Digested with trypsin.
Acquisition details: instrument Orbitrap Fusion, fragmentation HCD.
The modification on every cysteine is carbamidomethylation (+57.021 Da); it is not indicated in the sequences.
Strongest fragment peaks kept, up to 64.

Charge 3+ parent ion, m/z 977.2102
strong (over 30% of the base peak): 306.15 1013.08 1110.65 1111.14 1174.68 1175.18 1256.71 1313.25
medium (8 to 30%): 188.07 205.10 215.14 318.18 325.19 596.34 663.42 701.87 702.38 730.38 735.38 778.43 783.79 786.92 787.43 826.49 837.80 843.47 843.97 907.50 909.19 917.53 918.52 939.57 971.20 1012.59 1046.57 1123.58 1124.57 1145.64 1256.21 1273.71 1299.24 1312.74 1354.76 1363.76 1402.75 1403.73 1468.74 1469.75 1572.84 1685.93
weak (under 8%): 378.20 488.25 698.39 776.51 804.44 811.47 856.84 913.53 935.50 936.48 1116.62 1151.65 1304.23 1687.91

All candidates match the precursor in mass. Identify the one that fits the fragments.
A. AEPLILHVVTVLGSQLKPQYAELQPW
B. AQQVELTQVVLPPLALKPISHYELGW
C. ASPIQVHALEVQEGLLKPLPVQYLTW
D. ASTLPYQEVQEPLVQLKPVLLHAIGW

Candidate C: ASPIQVHALEVQEGLLKPLPVQYLTW.

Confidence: 99%
Fragment assignments:
mz,ion
205.10,y1
215.14,int LT
306.15,y2
325.19,int PVQ
378.20,int YLT
488.25,int PVQY
596.34,b6
698.39,int PLPVQY
701.87,b13^2+
702.38,b13^2+ 13C
730.38,b14^2+
786.92,b15^2+
787.43,b15^2+ 13C
804.44,b8
843.47,b16^2+
843.97,b16^2+ 13C
917.53,b9
971.20,precursor-18^3+
1012.59,b19^2+
1013.08,b19^2+ 13C
1046.57,b10
1110.65,b21^2+
1111.14,b21^2+ 13C
1116.62,y9
1145.64,b11
1174.68,b22^2+
1175.18,b22^2+ 13C
1256.21,b23^2+
1256.71,b23^2+ 13C
1273.71,b12
1304.23,b24-17^2+
1312.74,b24^2+
1313.25,b24^2+ 13C
1354.76,b25-17^2+
1402.75,b13
1572.84,b15
1685.93,b16